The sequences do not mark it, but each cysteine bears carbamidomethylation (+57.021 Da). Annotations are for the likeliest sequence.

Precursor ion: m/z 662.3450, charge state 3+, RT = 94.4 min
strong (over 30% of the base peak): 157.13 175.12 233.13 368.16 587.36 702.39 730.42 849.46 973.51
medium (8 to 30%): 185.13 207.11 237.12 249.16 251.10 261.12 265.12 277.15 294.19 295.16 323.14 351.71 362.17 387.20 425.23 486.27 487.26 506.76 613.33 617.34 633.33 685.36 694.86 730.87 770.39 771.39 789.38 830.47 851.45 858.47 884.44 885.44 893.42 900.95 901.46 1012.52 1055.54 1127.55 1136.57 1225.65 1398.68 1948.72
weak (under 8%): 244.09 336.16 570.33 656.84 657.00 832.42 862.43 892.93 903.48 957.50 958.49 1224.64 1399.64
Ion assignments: 157.13 -> a2, 175.12 -> y1, 185.13 -> b2, 244.09 -> int. QD, 294.19 -> y5^2+, 425.23 -> y7^2+, 487.26 -> b8^2+, 506.76 -> y8^2+, 570.33 -> y5-NH3, 587.36 -> y5, 617.34 -> b5, 685.36 -> y6-NH3, 702.39 -> y6, 730.42 -> b6, 832.42 -> y7-NH3, 849.46 -> y7, 858.47 -> b7, 900.95 -> y14^2+, 957.50 -> y15^2+, 973.51 -> b8, 1012.52 -> y8, 1127.55 -> y9, 1136.57 -> b9, 1398.68 -> b11
Putative peptide: ALERFLQDYFDGNLKR
Confidence: 99%
Also possible: none in contention
Mods: none
Formula: C90H137N25O26
Mass error: -1.8 ppm
Share of listed intensity explained: 54%
Backbone bonds with an ion: 10 of 15
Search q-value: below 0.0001
Species: Homo sapiens
Order not fixed by the main ion series: E3-F5, G12-K15

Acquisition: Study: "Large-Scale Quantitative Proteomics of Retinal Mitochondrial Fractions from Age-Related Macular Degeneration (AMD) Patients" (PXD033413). The sample originates from Homo sapiens. Sample details: material: retinal pigment epithelium, organelle-enriched fraction; clinical group: no AMD (Minnesota Grading System stage 1). enzyme=trypsin. The mass spectrometer used for acquisition was Orbitrap Fusion Lumos.